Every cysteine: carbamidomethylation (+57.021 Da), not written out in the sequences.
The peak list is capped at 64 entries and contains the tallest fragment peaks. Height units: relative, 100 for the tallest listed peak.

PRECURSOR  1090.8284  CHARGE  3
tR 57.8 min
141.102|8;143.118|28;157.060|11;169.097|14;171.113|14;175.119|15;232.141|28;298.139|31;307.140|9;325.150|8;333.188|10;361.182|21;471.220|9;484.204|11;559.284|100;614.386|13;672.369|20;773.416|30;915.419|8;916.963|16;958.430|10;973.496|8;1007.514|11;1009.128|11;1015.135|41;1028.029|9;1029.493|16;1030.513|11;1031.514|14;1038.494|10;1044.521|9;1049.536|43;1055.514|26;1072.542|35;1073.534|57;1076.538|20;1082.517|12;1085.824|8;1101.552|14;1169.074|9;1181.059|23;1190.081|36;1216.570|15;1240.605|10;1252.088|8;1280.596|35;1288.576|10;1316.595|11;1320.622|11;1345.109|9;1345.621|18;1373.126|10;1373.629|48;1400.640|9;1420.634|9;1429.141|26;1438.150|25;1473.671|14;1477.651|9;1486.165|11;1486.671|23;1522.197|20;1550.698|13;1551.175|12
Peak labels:
175.119	y1
232.141	y2
361.182	y3
1477.651	y13
1181.059	y21^2
1216.570	y22^2
1252.088	y23^2
1280.596	y24^2
1345.109	y25^2
1373.629	y26^2
1438.150	y27^2
1473.671	y28^2
1522.197	y29^2
1015.135	y29^3
157.060	b2
325.150	b4
1550.698	b17
1429.141	y27-H2O^2
307.140	b4-H2O
298.139	PAE internal
484.204	PAEGE internal
1345.621	y25^2+i
ID: [Acetyl]-GGAPAEGEGAAETLPEASRAVENGCCTPKEGR (25%)
Observed mass: 3269.463 Da

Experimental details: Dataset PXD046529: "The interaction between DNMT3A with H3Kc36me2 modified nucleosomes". Sample species: Homo sapiens. Sample conditions: material: recombinant DNMT3A1 (1-427) in complex with H3Kc36me2 nucleosomes; treatment: EDC/sulfo-NHS cross-linking; extract: gel bands above DNMT3A1 1-427, tryptic digest. Proteins were proteolysed with trypsin. Spectra were acquired on Orbitrap Fusion Lumos.